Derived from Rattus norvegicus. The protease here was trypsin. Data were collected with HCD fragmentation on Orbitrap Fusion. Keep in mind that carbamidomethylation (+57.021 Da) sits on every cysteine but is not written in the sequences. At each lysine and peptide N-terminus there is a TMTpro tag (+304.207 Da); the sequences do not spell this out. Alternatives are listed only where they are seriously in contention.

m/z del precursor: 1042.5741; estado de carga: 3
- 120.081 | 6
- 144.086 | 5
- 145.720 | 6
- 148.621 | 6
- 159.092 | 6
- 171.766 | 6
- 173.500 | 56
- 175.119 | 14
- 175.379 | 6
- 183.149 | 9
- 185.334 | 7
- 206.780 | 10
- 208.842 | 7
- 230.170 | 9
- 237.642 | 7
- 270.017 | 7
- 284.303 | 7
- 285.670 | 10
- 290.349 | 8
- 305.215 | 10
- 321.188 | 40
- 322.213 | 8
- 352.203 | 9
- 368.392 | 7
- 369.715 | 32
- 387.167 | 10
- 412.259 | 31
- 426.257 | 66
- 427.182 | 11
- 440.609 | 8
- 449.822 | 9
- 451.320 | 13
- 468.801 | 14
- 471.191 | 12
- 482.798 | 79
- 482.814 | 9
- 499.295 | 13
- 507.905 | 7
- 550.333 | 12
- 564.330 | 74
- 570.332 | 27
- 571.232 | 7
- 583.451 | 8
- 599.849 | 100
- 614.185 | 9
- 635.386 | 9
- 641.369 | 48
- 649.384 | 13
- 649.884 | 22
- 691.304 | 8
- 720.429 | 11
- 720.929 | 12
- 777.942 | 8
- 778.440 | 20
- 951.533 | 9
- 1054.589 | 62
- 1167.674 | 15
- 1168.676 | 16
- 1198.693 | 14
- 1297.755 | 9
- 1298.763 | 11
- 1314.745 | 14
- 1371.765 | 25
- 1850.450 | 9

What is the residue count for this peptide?
The peptide has 26 residues.

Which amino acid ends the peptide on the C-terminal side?
Arginine, written R.

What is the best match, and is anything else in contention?
GHAAPILYAVWAEAGFLPEAELLNLR
Confidence in the match: 0.99

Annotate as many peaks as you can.
175.119  y1
1054.589  y9
1167.674  y10
1314.745  y11
1371.765  y12
499.295  b2
570.332  b3
285.670  b3^2
641.369  b4
321.188  b4^2
369.715  b5^2
426.257  b6^2
482.798  b7^2
564.330  b8^2
1198.693  b9
599.849  b9^2
1297.755  b10
649.384  b10^2
777.942  b12^2
387.167  internal WAE
427.182  internal PEAE
120.081  imm(F)
159.092  imm(W)
305.215  intact tag
1168.676  y10 isotope
1298.763  b10 isotope